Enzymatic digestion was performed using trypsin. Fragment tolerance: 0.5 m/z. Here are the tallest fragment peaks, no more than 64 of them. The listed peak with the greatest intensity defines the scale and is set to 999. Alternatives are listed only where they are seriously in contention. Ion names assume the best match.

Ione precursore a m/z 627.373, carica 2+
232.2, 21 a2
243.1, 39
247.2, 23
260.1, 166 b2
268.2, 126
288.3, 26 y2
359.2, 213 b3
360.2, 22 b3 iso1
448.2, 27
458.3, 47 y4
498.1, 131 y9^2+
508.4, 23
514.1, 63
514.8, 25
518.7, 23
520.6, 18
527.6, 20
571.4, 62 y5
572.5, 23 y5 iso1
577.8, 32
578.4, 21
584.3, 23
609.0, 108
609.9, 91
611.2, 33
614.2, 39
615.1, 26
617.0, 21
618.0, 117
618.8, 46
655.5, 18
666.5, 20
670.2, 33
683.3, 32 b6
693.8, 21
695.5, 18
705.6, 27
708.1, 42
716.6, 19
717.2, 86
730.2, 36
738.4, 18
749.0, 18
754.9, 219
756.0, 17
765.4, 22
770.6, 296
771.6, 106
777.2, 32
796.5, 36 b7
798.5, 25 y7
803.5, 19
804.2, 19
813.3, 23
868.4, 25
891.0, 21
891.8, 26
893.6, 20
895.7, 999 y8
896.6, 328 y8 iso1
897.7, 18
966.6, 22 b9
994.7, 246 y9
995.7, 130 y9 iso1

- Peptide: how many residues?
  11 residues in total.

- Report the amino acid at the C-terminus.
  Arginine, i.e. R.

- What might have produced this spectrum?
  VC(cam)VPNIIAVLR (99%)

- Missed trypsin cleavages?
  No missed sites.

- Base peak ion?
  Peak at m/z 895.7, assigned y8: the last 8 residues (PNIIAVLR), charge 1+.

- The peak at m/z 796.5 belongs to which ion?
  The ion observed at m/z 796.5 is b7. It represents the first 7 residues (VCVPNII), charge 1+.

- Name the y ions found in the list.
  y2, y4, y5, y7, y8 and y9.